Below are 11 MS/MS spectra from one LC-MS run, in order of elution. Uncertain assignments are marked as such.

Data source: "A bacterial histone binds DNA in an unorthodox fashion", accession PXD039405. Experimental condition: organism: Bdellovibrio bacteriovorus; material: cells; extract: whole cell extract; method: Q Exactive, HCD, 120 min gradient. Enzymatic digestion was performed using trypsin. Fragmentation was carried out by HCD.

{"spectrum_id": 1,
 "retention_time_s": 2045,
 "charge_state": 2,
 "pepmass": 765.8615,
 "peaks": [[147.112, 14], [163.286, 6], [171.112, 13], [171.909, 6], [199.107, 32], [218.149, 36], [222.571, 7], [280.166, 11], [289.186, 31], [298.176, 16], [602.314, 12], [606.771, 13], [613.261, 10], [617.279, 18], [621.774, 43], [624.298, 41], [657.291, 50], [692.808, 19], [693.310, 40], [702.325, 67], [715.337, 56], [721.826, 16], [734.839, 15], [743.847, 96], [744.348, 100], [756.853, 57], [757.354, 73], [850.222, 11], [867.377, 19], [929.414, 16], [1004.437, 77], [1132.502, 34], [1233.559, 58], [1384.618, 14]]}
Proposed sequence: TPVTQHNEPSEAAK with a sodium ion in place of a proton (+21.982 Da); the site is not settled
Probability correct: 0.90
Source protein: SPOR domain-containing protein (B9G79_02770, A0A1Z3N5A6); Organism: Bdellovibrio bacteriovorus; Precursor neutral mass: 1529.708 Da
Identified fragments: 147.112 [y1 +K]; 218.149 [y2 +A]; 289.186 [y3 +A]; 602.314 [y6 +PSE]; 867.377 [y8 +NE(na)]; 1004.437 [y9 +H]; 1132.502 [y10 +Q]; 1233.559 [y11 +T]; 617.279 [y11²⁺]; 715.337 [y13²⁺ +PV]; 199.107 [b2 +TP]; 298.176 [b3 +V]; 929.414 [b8]; 621.774 [b11²⁺ +PSE]; 657.291 [b12²⁺ +A]; 1384.618 [b13 +A]; 692.808 [b13²⁺]; 280.166 [b3-H2O]; 613.261 [b11-NH3²⁺]; 171.112 [a2]; 756.853 [precursor-H2O²⁺]; 757.354 [precursor-NH3²⁺]

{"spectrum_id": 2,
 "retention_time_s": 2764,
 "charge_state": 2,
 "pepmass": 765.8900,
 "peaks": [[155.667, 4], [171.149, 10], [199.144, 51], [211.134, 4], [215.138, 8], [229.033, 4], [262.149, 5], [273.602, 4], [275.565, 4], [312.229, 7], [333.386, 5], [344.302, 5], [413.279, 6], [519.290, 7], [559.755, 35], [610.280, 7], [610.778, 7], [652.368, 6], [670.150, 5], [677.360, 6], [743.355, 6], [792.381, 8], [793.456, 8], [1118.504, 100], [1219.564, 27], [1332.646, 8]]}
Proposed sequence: VVLTPNDDTK(cam)ESR
Probability correct: 0.70
Close rivals: something unlisted (prob. 0.30)
Precursor neutral mass: 1529.765 Da
Identified fragments: 262.149 [y2 +SR]; 677.360 [y5 +TK(cam)E]; 792.381 [y6 +D]; 1118.504 [y9 +PND]; 559.755 [y9²⁺]; 1219.564 [y10 +T]; 610.280 [y10²⁺]; 1332.646 [y11 +L]; 199.144 [b2 +VV]; 312.229 [b3 +L]; 413.279 [b4 +T]; 171.149 [a2]; 215.138 [int LT]; 610.778 [y10²⁺ 13C]

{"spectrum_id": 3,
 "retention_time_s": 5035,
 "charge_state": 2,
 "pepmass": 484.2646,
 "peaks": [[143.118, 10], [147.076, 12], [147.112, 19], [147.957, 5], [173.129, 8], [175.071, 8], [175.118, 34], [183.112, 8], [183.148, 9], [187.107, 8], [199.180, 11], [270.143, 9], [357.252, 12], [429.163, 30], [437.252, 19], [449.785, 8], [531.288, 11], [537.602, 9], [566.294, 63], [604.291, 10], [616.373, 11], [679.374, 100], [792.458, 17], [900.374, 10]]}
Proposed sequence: SSIIEYVR as its M+1 isotope
Probability correct: 0.90
Explained intensity: 59%; Bond coverage: 5 of 7; Source protein: PilZ domain-containing protein (B9G79_09115, A0A1Z3N8B6); Organism: Bdellovibrio bacteriovorus; Precursor neutral mass: 966.515 Da (M+1 peak)
Identified fragments: 175.118 [y1 +R]; 437.252 [y3 +YV]; 566.294 [y4 +E]; 679.374 [y5 +I]; 792.458 [y6 +I]; 175.071 [b2 +SS]; 270.143 [b3-H2O]; 147.076 [a2]

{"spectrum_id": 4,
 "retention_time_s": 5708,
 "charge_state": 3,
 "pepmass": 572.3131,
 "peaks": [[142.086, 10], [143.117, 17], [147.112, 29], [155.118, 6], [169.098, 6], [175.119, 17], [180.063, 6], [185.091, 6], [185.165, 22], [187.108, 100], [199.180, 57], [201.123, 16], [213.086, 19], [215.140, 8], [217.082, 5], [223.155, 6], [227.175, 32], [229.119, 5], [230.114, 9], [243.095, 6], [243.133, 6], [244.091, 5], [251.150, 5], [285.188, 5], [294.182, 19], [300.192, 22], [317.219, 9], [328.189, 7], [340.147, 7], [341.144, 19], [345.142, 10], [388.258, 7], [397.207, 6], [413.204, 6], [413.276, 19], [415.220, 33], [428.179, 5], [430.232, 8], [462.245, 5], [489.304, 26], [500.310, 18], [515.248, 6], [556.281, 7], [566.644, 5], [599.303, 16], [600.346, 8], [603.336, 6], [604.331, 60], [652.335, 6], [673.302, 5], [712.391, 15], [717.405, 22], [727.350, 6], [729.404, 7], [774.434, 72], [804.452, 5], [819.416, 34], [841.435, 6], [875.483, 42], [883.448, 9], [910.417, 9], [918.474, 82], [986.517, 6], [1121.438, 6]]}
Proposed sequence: IK(cm)ISPDQTGIDTAGIK
Probability correct: 0.70
Close rivals: something unlisted (prob. 0.30)
Precursor neutral mass: 1713.917 Da
Identified fragments: 147.112 [y1 +K]; 317.219 [y3 +GI]; 388.258 [y4 +A]; 489.304 [y5 +T]; 604.331 [y6 +D]; 717.405 [y7 +I]; 774.434 [y8 +G]; 875.483 [y9 +T]; 300.192 [b2 +IK(cm)]; 413.276 [b3 +I]; 500.310 [b4 +S]; 712.391 [b6 +PD]; 986.517 [y10-NH3]; 599.303 [y12-H2O²⁺]; 142.086 [b2-NH3²⁺]; 462.245 [b8-H2O²⁺]; 566.644 [precursor-NH3³⁺]; 230.114 [int TAG]; 341.144 [int PDQ]; 345.142 [int DQT]; 413.204 [int ISPD]; 428.179 [int SPDQ]

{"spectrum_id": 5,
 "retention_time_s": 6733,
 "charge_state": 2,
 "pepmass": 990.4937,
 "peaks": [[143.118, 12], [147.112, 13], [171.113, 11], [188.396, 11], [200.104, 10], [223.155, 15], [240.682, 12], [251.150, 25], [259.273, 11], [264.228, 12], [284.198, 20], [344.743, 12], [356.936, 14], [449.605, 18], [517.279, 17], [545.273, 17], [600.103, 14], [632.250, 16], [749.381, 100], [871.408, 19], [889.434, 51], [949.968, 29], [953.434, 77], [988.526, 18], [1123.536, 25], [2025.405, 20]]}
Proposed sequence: GLIESQDIAVGM(ox)PQDYVK as its M+1 isotope
Probability correct: 0.90
Explained intensity: 51%; Bond coverage: 6 of 17; Source protein: Lipoprotein (B9G79_14495, A0A1Z3NB61); Organism: Bdellovibrio bacteriovorus; Precursor neutral mass: 1978.973 Da (M+1 peak)
Identified fragments: 147.112 [y1 +K]; 749.381 [y6]; 953.434 [y8 +GM(ox)]; 1123.536 [y10 +AV]; 171.113 [b2 +GL]; 284.198 [b3 +I]; 889.434 [y8-CH4SO]; 143.118 [a2]

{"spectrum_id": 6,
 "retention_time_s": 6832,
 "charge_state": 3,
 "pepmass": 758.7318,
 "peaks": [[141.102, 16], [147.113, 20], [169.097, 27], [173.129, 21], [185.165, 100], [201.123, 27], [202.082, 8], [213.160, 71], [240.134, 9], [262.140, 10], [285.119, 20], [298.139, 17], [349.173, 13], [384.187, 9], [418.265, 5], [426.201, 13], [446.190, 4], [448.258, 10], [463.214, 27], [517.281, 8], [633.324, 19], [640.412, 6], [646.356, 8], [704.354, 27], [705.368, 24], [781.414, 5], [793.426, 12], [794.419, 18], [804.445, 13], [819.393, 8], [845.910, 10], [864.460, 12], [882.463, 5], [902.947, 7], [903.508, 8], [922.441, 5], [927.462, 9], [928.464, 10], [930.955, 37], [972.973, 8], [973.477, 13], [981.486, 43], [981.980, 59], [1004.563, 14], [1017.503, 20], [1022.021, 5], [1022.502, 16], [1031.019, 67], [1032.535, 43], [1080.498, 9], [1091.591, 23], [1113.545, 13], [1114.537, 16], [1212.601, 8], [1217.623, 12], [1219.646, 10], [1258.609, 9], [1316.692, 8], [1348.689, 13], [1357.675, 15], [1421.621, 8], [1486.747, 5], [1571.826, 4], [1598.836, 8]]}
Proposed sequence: VIVTGLIRPEDFNDAGINSDK as its M+1 isotope
Probability correct: 0.99
Explained intensity: 56%; Bond coverage: 13 of 20; Source protein: Flagellar biosynthesis protein FlgH (B9G79_15705, A0A1Z3NBR5); Organism: Bdellovibrio bacteriovorus; Precursor neutral mass: 2273.174 Da (M+1 peak)
Identified fragments: 147.113 [y1 +K]; 262.140 [y2 +D]; 349.173 [y3 +S]; 463.214 [y4 +N]; 633.324 [y6 +GI]; 704.354 [y7 +A]; 819.393 [y8 +D]; 1080.498 [y10 +FN]; 1421.621 [y13 +PED]; 845.910 [y15²⁺ +IR]; 930.955 [y17²⁺ +GL]; 981.486 [y18²⁺ +T]; 1031.019 [y19²⁺ +V]; 213.160 [b2 +VI]; 446.190 [y4-NH3]; 922.441 [y17-NH3²⁺]; 972.973 [y18-NH3²⁺]; 1022.021 [y19-H2O²⁺]; 1022.502 [y19-NH3²⁺]; 185.165 [a2]; 173.129 [int VT-CO]; 201.123 [int VT]; 202.082 [int NS]; 973.477 [y18-NH3²⁺ 13C]; 981.980 [y18²⁺ 13C]

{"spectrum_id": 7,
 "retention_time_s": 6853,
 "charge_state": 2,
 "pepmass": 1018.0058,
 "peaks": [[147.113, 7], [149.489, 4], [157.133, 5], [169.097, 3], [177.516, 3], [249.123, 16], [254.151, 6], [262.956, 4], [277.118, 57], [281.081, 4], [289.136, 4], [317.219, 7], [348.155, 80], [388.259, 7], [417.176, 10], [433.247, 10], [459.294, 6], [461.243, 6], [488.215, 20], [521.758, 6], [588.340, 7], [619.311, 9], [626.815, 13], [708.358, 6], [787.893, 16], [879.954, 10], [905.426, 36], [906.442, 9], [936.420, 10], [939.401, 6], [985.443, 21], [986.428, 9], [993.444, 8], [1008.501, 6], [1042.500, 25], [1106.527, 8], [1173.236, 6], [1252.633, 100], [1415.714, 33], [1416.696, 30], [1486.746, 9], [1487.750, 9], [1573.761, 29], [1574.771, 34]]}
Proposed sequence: FEAISAYPIHGMEEAAGIK as its M+1 isotope
Probability correct: 0.99
Explained intensity: 73%; Bond coverage: 13 of 18; Source protein: Iron ABC transporter (B9G79_10825, A0A1Z3N973); Organism: Bdellovibrio bacteriovorus; Precursor neutral mass: 2033.997 Da (M+1 peak)
Identified fragments: 147.113 [y1 +K]; 317.219 [y3 +GI]; 388.259 [y4 +A]; 459.294 [y5 +A]; 588.340 [y6 +E]; 905.426 [y9 +GME]; 1042.500 [y10 +H]; 521.758 [y10²⁺]; 1252.633 [y12 +PI]; 626.815 [y12²⁺]; 1415.714 [y13 +Y]; 708.358 [y13²⁺]; 1486.746 [y14 +A]; 1573.761 [y15 +S]; 277.118 [b2 +FE]; 348.155 [b3 +A]; 461.243 [b4 +I]; 619.311 [b6 +SA]; 249.123 [a2]; 433.247 [a4]; 1008.501 [precursor-H2O²⁺]; 1487.750 [y14 13C]; 1574.771 [y15 13C]

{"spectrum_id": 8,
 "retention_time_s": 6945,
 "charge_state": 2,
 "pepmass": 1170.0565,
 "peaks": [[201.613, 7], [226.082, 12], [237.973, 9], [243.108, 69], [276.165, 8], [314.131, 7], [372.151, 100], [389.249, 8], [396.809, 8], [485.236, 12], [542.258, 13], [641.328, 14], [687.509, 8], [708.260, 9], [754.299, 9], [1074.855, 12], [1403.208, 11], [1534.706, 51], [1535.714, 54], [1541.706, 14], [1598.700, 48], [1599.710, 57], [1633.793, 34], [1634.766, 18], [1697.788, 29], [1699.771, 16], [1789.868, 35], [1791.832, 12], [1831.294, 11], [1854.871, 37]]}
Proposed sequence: NQEIGVVGGGDTAM(ox)EEAQFLTR as its M+1 isotope
Probability correct: 0.90
Explained intensity: 72%; Bond coverage: 9 of 21; Source protein: Thioredoxin reductase (B9G79_16505, A0A1Z3NC99); Organism: Bdellovibrio bacteriovorus; Precursor neutral mass: 2338.098 Da (M+1 peak)
Identified fragments: 276.165 [y2 +TR]; 389.249 [y3 +L]; 1541.706 [y14]; 1598.700 [y15 +G]; 1697.788 [y16 +V]; 243.108 [b2 +NQ]; 372.151 [b3 +E]; 485.236 [b4 +I]; 542.258 [b5 +G]; 641.328 [b6 +V]; 1534.706 [y15-CH4SO]; 1789.868 [y18-CH4SO]; 226.082 [b2-NH3]; 1535.714 [y15-CH4SO 13C]; 1599.710 [y15 13C]

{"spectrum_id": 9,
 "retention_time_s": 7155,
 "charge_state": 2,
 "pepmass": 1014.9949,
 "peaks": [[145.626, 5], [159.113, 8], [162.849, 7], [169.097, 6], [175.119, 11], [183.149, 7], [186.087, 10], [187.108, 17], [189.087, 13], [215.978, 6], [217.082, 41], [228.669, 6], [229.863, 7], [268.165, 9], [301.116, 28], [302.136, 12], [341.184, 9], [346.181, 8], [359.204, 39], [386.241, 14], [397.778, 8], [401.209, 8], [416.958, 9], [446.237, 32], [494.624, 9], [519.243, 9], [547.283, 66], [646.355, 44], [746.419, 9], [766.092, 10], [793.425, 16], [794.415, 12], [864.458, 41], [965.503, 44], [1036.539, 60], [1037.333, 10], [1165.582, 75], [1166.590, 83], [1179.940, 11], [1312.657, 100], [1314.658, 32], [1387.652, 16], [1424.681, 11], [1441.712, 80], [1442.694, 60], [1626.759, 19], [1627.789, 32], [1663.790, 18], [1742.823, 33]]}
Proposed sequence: VSVDGQEFEATAFVTSPSR as its M+2 isotope
Probability correct: 0.99
Explained intensity: 68%; Bond coverage: 14 of 18; Source protein: Gamma-glutamylcyclotransferase (B9G79_12025, A0A1Z3N9T7); Organism: Bdellovibrio bacteriovorus; Precursor neutral mass: 2027.975 Da (M+2 peak)
Identified fragments: 175.119 [y1 +R]; 359.204 [y3 +PS]; 446.237 [y4 +S]; 547.283 [y5 +T]; 646.355 [y6 +V]; 793.425 [y7 +F]; 864.458 [y8 +A]; 965.503 [y9 +T]; 1036.539 [y10 +A]; 1165.582 [y11 +E]; 1312.657 [y12 +F]; 1441.712 [y13 +E]; 1626.759 [y15 +GQ]; 187.108 [b2 +VS]; 401.209 [b4 +VD]; 1424.681 [y13-NH3]; 169.097 [b2-H2O]; 268.165 [b3-H2O]; 159.113 [a2]; 186.087 [int GQ]; 189.087 [int TS]; 301.116 [int DGQ]; 302.136 [int SVD]; 1166.590 [y11 13C]

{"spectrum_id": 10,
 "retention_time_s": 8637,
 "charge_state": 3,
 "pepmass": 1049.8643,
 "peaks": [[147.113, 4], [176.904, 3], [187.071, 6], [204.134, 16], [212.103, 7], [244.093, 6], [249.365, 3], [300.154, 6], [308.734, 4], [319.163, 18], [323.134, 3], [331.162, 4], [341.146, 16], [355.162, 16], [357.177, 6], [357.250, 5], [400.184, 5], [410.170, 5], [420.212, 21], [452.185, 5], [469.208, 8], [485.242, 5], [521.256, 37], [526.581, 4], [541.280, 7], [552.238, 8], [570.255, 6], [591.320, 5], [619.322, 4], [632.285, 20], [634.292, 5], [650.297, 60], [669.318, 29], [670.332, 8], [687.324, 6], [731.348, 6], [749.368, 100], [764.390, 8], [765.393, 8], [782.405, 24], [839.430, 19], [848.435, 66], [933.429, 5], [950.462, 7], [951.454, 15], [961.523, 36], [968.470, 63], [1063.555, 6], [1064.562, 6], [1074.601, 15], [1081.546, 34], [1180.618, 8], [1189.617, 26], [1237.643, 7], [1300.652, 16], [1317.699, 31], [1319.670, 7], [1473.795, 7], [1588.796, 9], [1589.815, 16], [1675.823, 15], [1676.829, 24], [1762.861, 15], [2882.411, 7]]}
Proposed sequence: NPEQTVLGEIVGFSSN(deam)GVQDLLVVETTDGK as its M+1 isotope
Probability correct: 0.90
Explained intensity: 90%; Bond coverage: 27 of 29; Source protein: Ribosome maturation factor RimM (rimM, Q6ML96); Organism: Bdellovibrio bacteriovorus; Precursor neutral mass: 3146.571 Da (M+1 peak)
Identified fragments: 147.113 [y1 +K]; 204.134 [y2 +G]; 319.163 [y3 +D]; 420.212 [y4 +T]; 521.256 [y5 +T]; 650.297 [y6 +E]; 749.368 [y7 +V]; 848.435 [y8 +V]; 961.523 [y9 +L]; 1074.601 [y10 +L]; 1189.617 [y11 +D]; 1317.699 [y12 +Q]; 1473.795 [y14 +GV]; 1588.796 [y15 +N(deam)]; 1675.823 [y16 +S]; 1762.861 [y17 +S]; 212.103 [b2 +NP]; 341.146 [b3 +E]; 469.208 [b4 +Q]; 570.255 [b5 +T]; 669.318 [b6 +V]; 782.405 [b7 +L]; 839.430 [b8 +G]; 968.470 [b9 +E]; 1081.546 [b10 +I]; 1180.618 [b11 +V]; 1237.643 [b12 +G]; 632.285 [y6-H2O]; 731.348 [y7-H2O]; 1300.652 [y12-NH3]; 323.134 [b3-H2O]; 452.185 [b4-NH3]; 552.238 [b5-H2O]; 764.390 [b7-H2O]; 765.393 [b7-NH3]; 950.462 [b9-H2O]; 951.454 [b9-NH3]; 1063.555 [b10-H2O]; 187.071 [int GE]; 244.093 [int QD]; 300.154 [int LGE]; 355.162 [int PEQ]; 357.177 [int QDL]; 400.184 [int N(deam)GVQ]; 1064.562 [b10-H2O 13C]; 1676.829 [y16 13C]

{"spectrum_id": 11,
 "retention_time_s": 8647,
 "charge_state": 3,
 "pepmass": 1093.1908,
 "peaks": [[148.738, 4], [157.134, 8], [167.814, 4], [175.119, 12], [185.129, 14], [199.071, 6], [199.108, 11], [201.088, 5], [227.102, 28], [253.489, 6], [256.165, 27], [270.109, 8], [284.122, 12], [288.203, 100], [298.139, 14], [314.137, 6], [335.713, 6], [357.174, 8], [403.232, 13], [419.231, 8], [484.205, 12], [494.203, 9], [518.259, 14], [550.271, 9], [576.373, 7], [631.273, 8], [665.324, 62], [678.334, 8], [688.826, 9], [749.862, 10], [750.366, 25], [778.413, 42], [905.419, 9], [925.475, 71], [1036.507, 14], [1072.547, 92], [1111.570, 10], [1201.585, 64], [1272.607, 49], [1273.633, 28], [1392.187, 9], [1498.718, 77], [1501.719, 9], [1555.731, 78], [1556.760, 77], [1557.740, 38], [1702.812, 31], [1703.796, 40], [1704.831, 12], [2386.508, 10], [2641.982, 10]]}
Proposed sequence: AIAYM(ox)QSTGIADTAYFGPEAEFFIFDDIR as its M+2 isotope
Probability correct: 0.90
Explained intensity: 70%; Bond coverage: 16 of 28; Precursor neutral mass: 3276.551 Da (M+2 peak)
Identified fragments: 175.119 [y1 +R]; 288.203 [y2 +I]; 403.232 [y3 +D]; 518.259 [y4 +D]; 665.324 [y5 +F]; 778.413 [y6 +I]; 925.475 [y7 +F]; 1072.547 [y8 +F]; 1201.585 [y9 +E]; 1272.607 [y10 +A]; 1498.718 [y12 +PE]; 749.862 [y12²⁺]; 1555.731 [y13 +G]; 1702.812 [y14 +F]; 185.129 [b2 +AI]; 256.165 [b3 +A]; 419.231 [b4 +Y]; 157.134 [a2]; 199.108 [int PE-CO]; 201.088 [int EA]; 227.102 [int PE]; 284.122 [int GPE]; 298.139 [int PEA]; 357.174 [int GIAD]; 750.366 [y12²⁺ 13C]